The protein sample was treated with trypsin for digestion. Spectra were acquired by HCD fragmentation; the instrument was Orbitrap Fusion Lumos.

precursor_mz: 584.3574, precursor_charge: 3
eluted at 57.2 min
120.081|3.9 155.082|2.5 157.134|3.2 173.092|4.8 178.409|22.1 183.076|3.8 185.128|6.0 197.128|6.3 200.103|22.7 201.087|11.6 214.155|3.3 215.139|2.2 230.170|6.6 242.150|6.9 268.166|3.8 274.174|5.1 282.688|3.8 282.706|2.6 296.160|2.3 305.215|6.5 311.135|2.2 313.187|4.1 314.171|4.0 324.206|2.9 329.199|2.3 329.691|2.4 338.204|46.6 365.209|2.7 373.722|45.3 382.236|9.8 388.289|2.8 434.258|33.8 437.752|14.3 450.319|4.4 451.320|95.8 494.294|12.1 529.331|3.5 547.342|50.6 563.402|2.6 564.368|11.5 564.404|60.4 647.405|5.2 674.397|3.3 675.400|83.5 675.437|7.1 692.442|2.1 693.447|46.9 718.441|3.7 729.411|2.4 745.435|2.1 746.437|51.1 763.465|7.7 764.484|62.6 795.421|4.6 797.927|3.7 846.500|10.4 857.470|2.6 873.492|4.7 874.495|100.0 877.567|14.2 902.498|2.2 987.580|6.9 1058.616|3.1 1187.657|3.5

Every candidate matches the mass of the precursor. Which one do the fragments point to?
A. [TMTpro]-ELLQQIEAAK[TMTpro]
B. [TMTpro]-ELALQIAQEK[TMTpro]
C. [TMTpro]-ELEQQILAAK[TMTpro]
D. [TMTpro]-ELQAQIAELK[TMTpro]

Pick D, [TMTpro]-ELQAQIAELK[TMTpro].

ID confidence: 99%
Peak labels:
874.495,b5
451.320,y1
675.400,b3
764.484,y4
564.404,y2
746.437,b4
547.342,b2
693.447,y3
434.258,b1
200.103,internal QA
877.567,y5
201.087,internal AE
846.500,a5
675.437,y3-H2O
242.150,internal LQ
987.580,b6
305.215,tag ion
185.128,internal IA
647.405,a3
173.092,internal AE-CO
313.187,internal LQA
314.171,internal IAE
183.076,internal AE-H2O
718.441,a4
529.331,b2-H2O
1187.657,b8
214.155,internal LQ-CO
157.134,internal IA-CO
1058.616,b7
857.470,b5-NH3
282.706,y2²⁺
729.411,b4-NH3
296.160,internal IAE-H2O